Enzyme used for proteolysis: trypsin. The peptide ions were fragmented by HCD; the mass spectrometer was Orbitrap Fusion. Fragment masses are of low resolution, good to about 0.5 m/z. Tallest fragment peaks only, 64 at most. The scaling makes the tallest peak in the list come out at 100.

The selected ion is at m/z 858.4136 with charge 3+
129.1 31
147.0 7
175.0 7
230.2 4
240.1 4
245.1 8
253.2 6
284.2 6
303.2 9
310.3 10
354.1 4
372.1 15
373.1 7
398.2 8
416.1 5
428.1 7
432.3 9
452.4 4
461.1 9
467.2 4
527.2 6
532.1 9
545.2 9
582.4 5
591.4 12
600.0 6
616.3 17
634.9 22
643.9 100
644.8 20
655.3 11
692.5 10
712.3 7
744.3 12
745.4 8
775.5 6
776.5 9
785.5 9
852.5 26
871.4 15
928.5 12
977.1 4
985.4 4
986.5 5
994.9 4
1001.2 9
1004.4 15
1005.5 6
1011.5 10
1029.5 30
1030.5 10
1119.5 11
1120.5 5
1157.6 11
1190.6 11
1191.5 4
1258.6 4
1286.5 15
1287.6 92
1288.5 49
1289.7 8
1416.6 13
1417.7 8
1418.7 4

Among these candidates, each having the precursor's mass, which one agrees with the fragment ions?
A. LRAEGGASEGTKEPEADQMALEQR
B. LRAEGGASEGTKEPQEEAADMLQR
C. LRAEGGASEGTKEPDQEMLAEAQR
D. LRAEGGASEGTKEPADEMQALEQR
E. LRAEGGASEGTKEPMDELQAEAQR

D. Number of matched b and y ions: 18 for A, 18 for B, 15 for C, 23 for D and 15 for E.

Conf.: 0.99
Annotated peaks:
| m/z | ion |
|---|---|
| 643.9 | b13^2 |
| 1287.6 | y11 |
| 1288.5 | y11 M+1 |
| 1029.5 | b11 |
| 616.3 | y5 |
| 1286.5 | b13 |
| 372.1 | b8^2 |
| 871.4 | b9 |
| 1004.4 | y8 |
| 1416.6 | y12 |
| 928.5 | b10 |
| 744.3 | y6 |
| 1119.5 | y9 |
| 1157.6 | b12 |
| 1190.6 | y10 |
| 655.3 | b7 |
| 1011.5 | b11-18 |
| 692.5 | b14^2 |
| 1030.5 | b11 M+1 |
| 776.5 | b16-18^2 |
| 785.5 | b16^2 |
| 432.3 | y3 |
| 545.2 | y4 |
| 303.2 | y2 |
| 1417.7 | y12 M+1 |
| 745.4 | y6 M+1 |
| 175.0 | y1 |
| 1005.5 | y8 M+1 |
| 253.2 | b2-17 |
| 1120.5 | y9 M+1 |
| 452.4 | b4-18 |
| 1191.5 | y10 M+1 |